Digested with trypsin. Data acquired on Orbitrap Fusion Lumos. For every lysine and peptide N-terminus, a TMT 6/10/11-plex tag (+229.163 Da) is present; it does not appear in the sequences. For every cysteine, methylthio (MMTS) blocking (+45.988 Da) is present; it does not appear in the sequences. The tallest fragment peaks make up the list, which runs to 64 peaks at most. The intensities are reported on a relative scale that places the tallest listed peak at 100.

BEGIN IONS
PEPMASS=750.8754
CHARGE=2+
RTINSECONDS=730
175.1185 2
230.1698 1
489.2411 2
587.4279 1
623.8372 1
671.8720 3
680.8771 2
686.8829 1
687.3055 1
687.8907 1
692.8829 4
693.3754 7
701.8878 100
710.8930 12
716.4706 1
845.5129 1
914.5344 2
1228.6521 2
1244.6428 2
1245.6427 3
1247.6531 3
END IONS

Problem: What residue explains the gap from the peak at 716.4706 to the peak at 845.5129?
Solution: Gap of 129.0423 observed, consistent with residue mass 129.0426 for glutamate (E).

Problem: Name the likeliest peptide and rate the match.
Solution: KEES[Phospho]GQER [near certain, 99%]

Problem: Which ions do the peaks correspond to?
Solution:
y1 175.1185
cleaved tag 230.1698
y4 489.2411
b1 587.4279
y6-H3PO4 687.3055
prec-H3PO4^2 701.8878
b2 716.4706
b3 845.5129
b4-H3PO4 914.5344
b7-H3PO4 1228.6521

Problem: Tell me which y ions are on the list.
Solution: y1 and y4.

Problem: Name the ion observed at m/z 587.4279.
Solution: Peak m/z 587.4279 -> b1: the first residue (K), charge 1+.

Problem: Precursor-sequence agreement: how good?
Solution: Using the theoretical m/z of 750.8766, one obtains an error of -1.6 ppm.

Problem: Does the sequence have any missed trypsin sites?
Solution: Yes, 1: after K1.